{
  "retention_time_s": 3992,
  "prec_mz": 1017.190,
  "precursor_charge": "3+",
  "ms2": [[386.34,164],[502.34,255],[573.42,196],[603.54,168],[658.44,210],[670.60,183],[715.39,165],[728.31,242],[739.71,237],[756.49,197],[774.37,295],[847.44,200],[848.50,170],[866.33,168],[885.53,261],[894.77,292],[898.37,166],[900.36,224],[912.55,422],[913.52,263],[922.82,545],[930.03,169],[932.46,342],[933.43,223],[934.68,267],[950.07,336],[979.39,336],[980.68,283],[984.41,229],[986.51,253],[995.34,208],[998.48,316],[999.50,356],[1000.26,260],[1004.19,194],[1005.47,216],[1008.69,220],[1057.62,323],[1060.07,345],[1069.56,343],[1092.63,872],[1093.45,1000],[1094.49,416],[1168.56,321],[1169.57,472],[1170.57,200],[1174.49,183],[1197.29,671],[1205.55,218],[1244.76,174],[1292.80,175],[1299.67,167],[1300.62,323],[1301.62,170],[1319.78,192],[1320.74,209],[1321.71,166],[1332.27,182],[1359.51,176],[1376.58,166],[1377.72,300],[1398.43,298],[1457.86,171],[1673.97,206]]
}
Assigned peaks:
y(9): 1092.63
y(23) 2+: 1197.29
b(19) 2+: 922.82
y(8): 932.46
b(20) 2+: 979.39
b(18)-H2O 2+ or a(8): 885.53
y(4): 502.34
y(14) 2+: 739.71
y(8) M+1: 933.43
y(10): 1205.55
b(16): 1673.97
b(7): 756.49
y(5): 573.42
y(12): 1319.78
b(23) 2+: 1174.49
b(26) 2+: 1332.27
y(13)-NH3: 1359.51
b(11): 1244.76
b(17) 2+: 866.33
y(10) 2+: 603.54
y(13): 1376.58
Top candidate: LGYPLIVR[+0.9840]PAYTLGGTGGGIC[+57.0215]DDEADLVR
Match confidence: 65%
Close rivals: LGYPLIVRPAYTLGGTGGGIC[+57.0215]DDEADLVR with an M+1 precursor (10%)
The 1 Da shift has two readings: isotope or deamidation.

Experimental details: Material from Cutibacterium granulosum DSM 20700 was analysed. Enzyme: trypsin. The measurements used Orbitrap Fusion Lumos as the mass spectrometer and CID for fragmentation. Fragment tolerance: 0.5 m/z.